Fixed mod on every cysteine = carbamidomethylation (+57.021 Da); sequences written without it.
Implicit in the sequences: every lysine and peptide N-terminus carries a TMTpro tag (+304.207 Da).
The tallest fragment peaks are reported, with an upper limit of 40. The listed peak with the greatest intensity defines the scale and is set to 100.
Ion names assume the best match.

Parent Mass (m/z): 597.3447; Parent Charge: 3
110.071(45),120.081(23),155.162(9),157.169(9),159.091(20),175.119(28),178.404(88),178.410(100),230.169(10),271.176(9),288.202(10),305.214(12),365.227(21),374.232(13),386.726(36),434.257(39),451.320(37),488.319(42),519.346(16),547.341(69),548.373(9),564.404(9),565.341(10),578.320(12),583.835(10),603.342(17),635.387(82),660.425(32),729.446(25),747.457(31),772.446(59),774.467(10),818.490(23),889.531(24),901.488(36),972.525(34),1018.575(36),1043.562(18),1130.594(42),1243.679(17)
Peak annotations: 110.071 H immonium, 120.081 F immonium, 175.119 y1, 271.176 y2-NH3, 288.202 y2, 305.214 intact tag, 386.726 y6²⁺, 434.257 b1, 488.319 y4, 519.346 a2, 547.341 b2, 578.320 b8²⁺, 635.387 y5, 660.425 b3, 729.446 b4-H2O, 747.457 b4, 772.446 y6, 818.490 b5, 889.531 b6, 901.488 y7, 972.525 y8, 1018.575 b7, 1043.562 y9, 1130.594 y10, 1243.679 y11
Likeliest peptide: EILSAAEHFSIIR
Match probability: 99%
PTMs: only the fixed ones
Molecular formula: C75[13C]7H133N19[15N]2O23
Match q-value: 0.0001
Protein: RNA-binding protein MEX3D (MEX3D, Q86XN8)
Residues: 239-251
Species: Homo sapiens
Neutral mass: 1789.012 Da

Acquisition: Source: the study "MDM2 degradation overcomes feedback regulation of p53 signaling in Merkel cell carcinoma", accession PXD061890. The sample material stems from Homo sapiens. Protease for the digest: trypsin. The instrument was Orbitrap Fusion Lumos, and the fragmentation method was HCD.